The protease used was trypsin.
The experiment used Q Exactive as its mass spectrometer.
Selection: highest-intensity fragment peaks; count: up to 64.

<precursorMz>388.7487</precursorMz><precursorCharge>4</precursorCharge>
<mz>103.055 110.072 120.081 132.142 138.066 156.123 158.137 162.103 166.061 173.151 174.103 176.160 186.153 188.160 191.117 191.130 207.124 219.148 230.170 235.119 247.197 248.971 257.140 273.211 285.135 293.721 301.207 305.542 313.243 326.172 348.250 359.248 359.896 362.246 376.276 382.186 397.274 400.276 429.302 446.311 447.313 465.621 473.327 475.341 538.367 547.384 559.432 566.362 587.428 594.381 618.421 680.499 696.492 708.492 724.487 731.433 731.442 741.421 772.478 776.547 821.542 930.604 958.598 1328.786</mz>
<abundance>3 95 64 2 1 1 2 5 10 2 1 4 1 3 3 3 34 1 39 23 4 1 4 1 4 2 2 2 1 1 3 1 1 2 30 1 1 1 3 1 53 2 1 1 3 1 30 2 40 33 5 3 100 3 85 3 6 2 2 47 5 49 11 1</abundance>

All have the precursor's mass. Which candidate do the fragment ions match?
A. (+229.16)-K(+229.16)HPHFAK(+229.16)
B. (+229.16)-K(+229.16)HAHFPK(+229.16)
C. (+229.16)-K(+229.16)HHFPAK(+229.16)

A, which is (+229.16)-K(+229.16)HPHFAK(+229.16). b and y ions with a match: 8 for A, 4 for B and 4 for C.

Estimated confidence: 0.99
What each peak is: y1 +K(+229.16) at 376.276, y2 +A at 447.313, y3 +F at 594.381, y4 +H at 731.442, b1 +(+229.16)-K(+229.16) at 587.428, b2 +H at 724.487, b3 +P at 821.542, b4 +H at 958.598, y1-NH3 at 359.248, y2-H2O at 429.302, a1 at 559.432, a2 at 696.492, a4 at 930.604, int. HP-CO at 207.124, int. HP at 235.119, int. HF-CO at 257.140, int. HF at 285.135, int. PHF at 382.186, immonium H at 110.072, immonium F at 120.081, tag ion at 230.170